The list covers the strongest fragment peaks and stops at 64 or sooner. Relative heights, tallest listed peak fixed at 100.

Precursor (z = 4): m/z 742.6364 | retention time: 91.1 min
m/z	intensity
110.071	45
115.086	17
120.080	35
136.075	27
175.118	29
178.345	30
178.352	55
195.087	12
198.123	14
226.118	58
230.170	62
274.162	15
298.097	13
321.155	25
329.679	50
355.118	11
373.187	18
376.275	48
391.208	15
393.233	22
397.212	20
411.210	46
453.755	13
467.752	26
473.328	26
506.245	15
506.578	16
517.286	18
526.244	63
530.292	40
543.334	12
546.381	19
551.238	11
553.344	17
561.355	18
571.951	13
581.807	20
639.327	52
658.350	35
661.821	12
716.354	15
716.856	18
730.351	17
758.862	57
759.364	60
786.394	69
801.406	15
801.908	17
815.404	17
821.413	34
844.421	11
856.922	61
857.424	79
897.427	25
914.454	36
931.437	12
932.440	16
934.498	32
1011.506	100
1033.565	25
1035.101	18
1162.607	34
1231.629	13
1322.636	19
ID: (tmt)-YHQYIVEC(cam)HGITLLPQFLGMYR
Confidence: very strong
Alternative assignments: none in contention
Calculated monoisotopic mass: 2966.5138 Da | Bonds covered: 17 of 21 | Precursor neutral mass: 2966.516 Da | Order not fixed by the main ion series: T12-L14, G19-Y21
Interpreted peaks:
m/z 110.07: imm H
m/z 120.08: imm F
m/z 136.08: imm Y
m/z 175.12: y1
m/z 195.09: internal HG
m/z 198.12: internal PQ-28
m/z 226.12: internal PQ
m/z 230.17: intact tag
m/z 298.10: internal C(cam)H
m/z 321.16: y2-17
m/z 329.68: b3(2+)
m/z 355.12: internal C(cam)HG
m/z 373.19: internal PQF
m/z 393.23: b1
m/z 411.21: b4(2+)
m/z 467.75: b5(2+)
m/z 506.25: b10(3+)
m/z 506.58: b10(3+) iso1
m/z 517.29: b6(2+)
m/z 526.24: y4
m/z 530.29: b2
m/z 581.81: b7(2+)
m/z 639.33: y5
m/z 658.35: b3
m/z 661.82: b8(2+)
m/z 730.35: b9(2+)
m/z 758.86: b10(2+)
m/z 759.36: b10(2+) iso1
m/z 786.39: y6
m/z 815.40: b11(2+)
m/z 821.41: b4
m/z 856.92: b12-18(2+)
m/z 857.42: b12-18(2+) iso1
m/z 897.43: y7-17
m/z 914.45: y7
m/z 934.50: b5
m/z 1011.51: y8
m/z 1033.57: b6
m/z 1162.61: b7
m/z 1322.64: b8

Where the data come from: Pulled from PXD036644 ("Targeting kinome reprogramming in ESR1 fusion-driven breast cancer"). Species listed for the study: Homo sapiens and Mus musculus. Sample conditions: material: patient-derived xenograft tumor; clinical group: ER-positive breast cancer; fraction: 05. The proteins were cleaved with trypsin. Spectra were recorded on LTQ Orbitrap using HCD fragmentation.